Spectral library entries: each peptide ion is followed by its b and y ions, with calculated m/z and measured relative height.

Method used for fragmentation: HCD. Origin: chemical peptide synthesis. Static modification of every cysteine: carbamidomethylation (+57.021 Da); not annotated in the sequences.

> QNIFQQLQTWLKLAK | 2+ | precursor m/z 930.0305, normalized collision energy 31
mz:147.113 ab:24 label:y1
mz:218.150 ab:26 label:y2
mz:243.109 ab:100 label:b2
mz:331.234 ab:38 label:y3
mz:356.193 ab:56 label:b3
mz:459.329 ab:31 label:y4
mz:503.261 ab:14 label:b4
mz:572.413 ab:21 label:y5
mz:631.320 ab:9 label:b5
mz:752.438 ab:28 label:y12^2
mz:758.492 ab:16 label:y6
mz:759.378 ab:10 label:b6
mz:859.540 ab:27 label:y7
mz:987.599 ab:35 label:y8
mz:1100.683 ab:50 label:y9
mz:1228.741 ab:31 label:y10
mz:1356.800 ab:49 label:y11
mz:1503.868 ab:46 label:y12
mz:1616.952 ab:10 label:y13

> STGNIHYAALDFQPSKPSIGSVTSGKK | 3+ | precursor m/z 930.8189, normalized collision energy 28
mz:147.113 ab:8 label:y1
mz:189.087 ab:6 label:b2
mz:275.208 ab:3 label:y2
mz:360.151 ab:11 label:b4
mz:419.261 ab:6 label:y4
mz:473.235 ab:11 label:b5
mz:520.309 ab:8 label:y5
mz:530.803 ab:3 label:y11^2
mz:572.275 ab:6 label:b11^2
mz:610.294 ab:19 label:b6
mz:645.809 ab:6 label:b12^2
mz:686.893 ab:44 label:y14^2
mz:763.431 ab:11 label:y8
mz:773.358 ab:11 label:b7
mz:824.457 ab:33 label:y16^2
mz:844.395 ab:17 label:b8
mz:865.928 ab:3 label:b16^2
mz:881.970 ab:6 label:y17^2
mz:915.432 ab:17 label:b9
mz:938.512 ab:8 label:y18^2
mz:963.547 ab:6 label:y10
mz:974.031 ab:8 label:y19^2
mz:1009.549 ab:22 label:y20^2
mz:1028.516 ab:14 label:b10
mz:1060.600 ab:100 label:y11
mz:1091.081 ab:33 label:y21^2
mz:1143.543 ab:33 label:b11
mz:1159.611 ab:36 label:y22^2
mz:1188.695 ab:3 label:y12
mz:1258.624 ab:6 label:b25^2
mz:1275.727 ab:6 label:y13
mz:1290.611 ab:17 label:b12
mz:1322.672 ab:3 label:b26^2
mz:1372.779 ab:42 label:y14
mz:1418.670 ab:44 label:b13

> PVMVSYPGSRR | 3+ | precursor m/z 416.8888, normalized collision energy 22
mz:197.128 ab:13 label:b2
mz:286.667 ab:2 label:y5^2
mz:328.169 ab:3 label:b3
mz:411.714 ab:8 label:y7^2
mz:461.249 ab:15 label:y8^2
mz:526.769 ab:100 label:y9^2
mz:572.326 ab:2 label:y5
mz:576.303 ab:30 label:y10^2

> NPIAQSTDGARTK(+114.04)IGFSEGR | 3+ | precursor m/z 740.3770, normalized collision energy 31
mz:175.119 ab:3 label:y1
mz:212.103 ab:25 label:b2
mz:232.140 ab:4 label:y2
mz:325.187 ab:17 label:b3
mz:396.224 ab:7 label:b4
mz:524.283 ab:2 label:b5
mz:652.305 ab:5 label:y6
mz:696.871 ab:30 label:y12^2
mz:754.384 ab:8 label:y13^2
mz:765.389 ab:3 label:y7
mz:804.908 ab:13 label:y14^2
mz:848.424 ab:40 label:y15^2
mz:912.453 ab:42 label:y16^2
mz:947.972 ab:100 label:y17^2
mz:1004.514 ab:22 label:y18^2

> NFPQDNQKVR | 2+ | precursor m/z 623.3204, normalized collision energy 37
mz:175.119 ab:27 label:y1
mz:262.119 ab:3 label:b2
mz:274.187 ab:5 label:y2
mz:402.282 ab:4 label:y3
mz:444.238 ab:4 label:y7^2
mz:492.765 ab:62 label:y8^2
mz:566.299 ab:4 label:y9^2
mz:644.384 ab:25 label:y5
mz:759.411 ab:34 label:y6
mz:887.469 ab:27 label:y7
mz:984.522 ab:100 label:y8

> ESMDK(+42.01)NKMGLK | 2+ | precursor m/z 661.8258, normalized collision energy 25
mz:147.113 ab:57 label:y1
mz:217.082 ab:17 label:b2
mz:260.197 ab:12 label:y2
mz:317.218 ab:45 label:y3
mz:430.755 ab:36 label:y7^2
mz:448.259 ab:31 label:y4
mz:463.149 ab:10 label:b4
mz:488.268 ab:26 label:y8^2
mz:553.788 ab:91 label:y9^2
mz:576.354 ab:18 label:y5
mz:597.305 ab:100 label:y10^2
mz:633.255 ab:7 label:b5
mz:690.397 ab:46 label:y6
mz:747.298 ab:4 label:b6
mz:860.502 ab:40 label:y7
mz:875.393 ab:7 label:b7
mz:975.529 ab:57 label:y8
mz:1006.433 ab:18 label:b8
mz:1063.455 ab:12 label:b9
mz:1106.570 ab:26 label:y9
mz:1176.539 ab:39 label:b10
mz:1193.602 ab:3 label:y10

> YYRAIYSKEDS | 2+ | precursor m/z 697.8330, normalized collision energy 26
mz:106.050 ab:2 label:y1
mz:221.077 ab:3 label:y2
mz:327.134 ab:1 label:b2
mz:350.119 ab:5 label:y3
mz:478.214 ab:7 label:y4
mz:483.235 ab:4 label:b3
mz:523.277 ab:8 label:b8^2
mz:554.272 ab:2 label:b4
mz:565.246 ab:10 label:y5
mz:587.798 ab:58 label:b9^2
mz:616.301 ab:2 label:y10^2
mz:645.312 ab:100 label:b10^2
mz:667.356 ab:17 label:b5
mz:728.310 ab:7 label:y6
mz:830.420 ab:16 label:b6
mz:912.431 ab:1 label:y8
mz:917.452 ab:13 label:b7
mz:1045.547 ab:15 label:b8
mz:1174.589 ab:1 label:b9

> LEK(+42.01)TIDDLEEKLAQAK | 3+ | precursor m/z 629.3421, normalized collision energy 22
mz:243.134 ab:23 label:b2
mz:394.237 ab:4 label:y7^2
mz:413.239 ab:19 label:b3
mz:514.287 ab:2 label:b4
mz:515.301 ab:10 label:y9^2
mz:530.330 ab:3 label:y5
mz:572.814 ab:8 label:y10^2
mz:627.371 ab:2 label:b5
mz:630.328 ab:13 label:y11^2
mz:658.425 ab:1 label:y6
mz:686.870 ab:15 label:y12^2
mz:737.393 ab:66 label:y13^2
mz:822.446 ab:100 label:y14^2
mz:857.425 ab:4 label:b7
mz:886.967 ab:15 label:y15^2

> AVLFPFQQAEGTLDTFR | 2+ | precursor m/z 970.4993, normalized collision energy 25
mz:171.113 ab:11 label:b2
mz:175.119 ab:2 label:y1
mz:284.197 ab:70 label:b3
mz:322.187 ab:2 label:y2
mz:423.235 ab:8 label:y3
mz:431.265 ab:22 label:b4
mz:528.318 ab:3 label:b5
mz:538.262 ab:6 label:y4
mz:633.310 ab:2 label:y11^2
mz:651.346 ab:5 label:y5
mz:675.386 ab:3 label:b6
mz:752.394 ab:3 label:y6
mz:755.370 ab:100 label:y13^2
mz:803.445 ab:5 label:b7
mz:809.415 ab:15 label:y7
mz:828.904 ab:55 label:y14^2
mz:885.446 ab:12 label:y15^2
mz:931.504 ab:5 label:b8
mz:938.458 ab:11 label:y8
mz:1002.541 ab:3 label:b9
mz:1009.495 ab:14 label:y9
mz:1131.583 ab:2 label:b10
mz:1137.553 ab:14 label:y10
mz:1188.605 ab:1 label:b11
mz:1265.612 ab:7 label:y11
mz:1412.680 ab:4 label:y12
mz:1509.733 ab:51 label:y13
mz:1656.802 ab:3 label:y14

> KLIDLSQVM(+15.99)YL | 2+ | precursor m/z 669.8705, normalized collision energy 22
mz:132.102 ab:3 label:y1
mz:242.186 ab:2 label:b2
mz:295.165 ab:83 label:y2
mz:355.270 ab:14 label:b3
mz:442.201 ab:32 label:y3
mz:449.274 ab:9 label:b8^2
mz:470.297 ab:6 label:b4
mz:522.792 ab:60 label:b9^2
mz:541.269 ab:11 label:y4
mz:583.381 ab:31 label:b5
mz:604.323 ab:44 label:b10^2
mz:669.328 ab:6 label:y5
mz:756.360 ab:18 label:y6
mz:798.472 ab:15 label:b7
mz:869.444 ab:3 label:y7
mz:897.540 ab:43 label:b8
mz:984.471 ab:8 label:y8
mz:1044.576 ab:100 label:b9
mz:1097.555 ab:2 label:y9
mz:1207.639 ab:10 label:b10

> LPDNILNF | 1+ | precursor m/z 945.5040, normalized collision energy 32
mz:211.144 ab:3 label:b2
mz:326.171 ab:6 label:b3
mz:440.214 ab:100 label:b4
mz:553.298 ab:66 label:b5
mz:666.382 ab:9 label:b6
mz:780.425 ab:9 label:b7
mz:832.420 ab:5 label:y7

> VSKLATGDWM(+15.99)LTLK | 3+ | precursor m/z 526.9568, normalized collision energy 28
mz:147.113 ab:26 label:y1
mz:187.108 ab:15 label:b2
mz:260.197 ab:19 label:y2
mz:300.689 ab:3 label:b6^2
mz:311.186 ab:2 label:y5^2
mz:315.203 ab:6 label:b3
mz:361.245 ab:23 label:y3
mz:386.714 ab:10 label:b8^2
mz:404.225 ab:34 label:y6^2
mz:428.287 ab:8 label:b4
mz:461.739 ab:7 label:y7^2
mz:474.329 ab:46 label:y4
mz:479.753 ab:5 label:b9^2
mz:490.250 ab:5 label:y8^2
mz:499.324 ab:13 label:b5
mz:540.773 ab:10 label:y9^2
mz:553.271 ab:6 label:b10^2
mz:576.292 ab:1 label:y10^2
mz:600.372 ab:8 label:b6
mz:609.813 ab:2 label:b11^2
mz:621.364 ab:55 label:y5
mz:632.834 ab:1 label:y11^2
mz:657.393 ab:4 label:b7
mz:660.337 ab:5 label:b12^2
mz:696.881 ab:30 label:y12^2
mz:716.879 ab:1 label:b13^2
mz:740.397 ab:100 label:y13^2
mz:772.420 ab:30 label:b8
mz:807.443 ab:34 label:y6
mz:922.470 ab:10 label:y7
mz:958.499 ab:6 label:b9
mz:979.492 ab:18 label:y8
mz:1080.539 ab:8 label:y9
mz:1105.535 ab:2 label:b10
mz:1151.577 ab:7 label:y10
mz:1264.661 ab:6 label:y11